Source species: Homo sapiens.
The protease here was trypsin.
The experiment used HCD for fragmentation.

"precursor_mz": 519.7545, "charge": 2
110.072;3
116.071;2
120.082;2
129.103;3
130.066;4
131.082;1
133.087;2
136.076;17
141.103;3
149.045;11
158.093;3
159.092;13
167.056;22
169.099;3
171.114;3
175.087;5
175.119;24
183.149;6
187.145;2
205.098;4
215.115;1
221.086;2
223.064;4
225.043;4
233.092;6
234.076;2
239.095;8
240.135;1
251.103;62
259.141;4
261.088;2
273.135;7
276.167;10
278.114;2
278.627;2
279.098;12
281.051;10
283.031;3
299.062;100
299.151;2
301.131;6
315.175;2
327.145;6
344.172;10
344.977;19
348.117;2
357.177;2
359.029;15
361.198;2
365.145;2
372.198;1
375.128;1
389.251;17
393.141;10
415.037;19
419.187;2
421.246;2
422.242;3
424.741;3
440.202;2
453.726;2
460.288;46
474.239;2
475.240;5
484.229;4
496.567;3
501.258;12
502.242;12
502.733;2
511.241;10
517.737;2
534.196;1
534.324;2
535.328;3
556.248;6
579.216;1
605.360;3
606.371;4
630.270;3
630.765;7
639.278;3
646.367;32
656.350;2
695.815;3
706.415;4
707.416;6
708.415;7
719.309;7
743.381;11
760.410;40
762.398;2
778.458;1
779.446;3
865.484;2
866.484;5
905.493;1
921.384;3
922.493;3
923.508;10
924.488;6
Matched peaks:
136.08: Y immonium
158.09: y1-NH3
159.09: W immonium
175.12: y1
251.10: a2
259.14: y2-NH3
261.09: b2-H2O
273.14: internal NW-CO
276.17: y2
278.11: internal YN
279.10: b2
301.13: internal NW
315.18: y5-NH3 2+
365.15: a3
372.20: y6-NH3 2+
375.13: b3-H2O
389.25: y3
393.14: b3
453.73: y7-NH3 2+
460.29: y4
511.24: p-NH3 2+
579.22: b4
646.37: y5
743.38: y6-NH3
760.41: y6
Peptide call: N(deam)YNWAITR
Chance of being right: 99%
PTMs: deamidation on N1 | Molecular formula: C47H67N13O14 | Calculated monoisotopic mass: 1037.4930 Da | Precursor mass error: +1.3 ppm | Intensity explained: 43% | Backbone bonds with an ion: 6 of 7 | Protein match: Small ribosomal subunit protein mS26 (MRPS26, Q9BYN8) | Location: 186-193 | Taxon: Homo sapiens | Order taken from the database: N1-Y2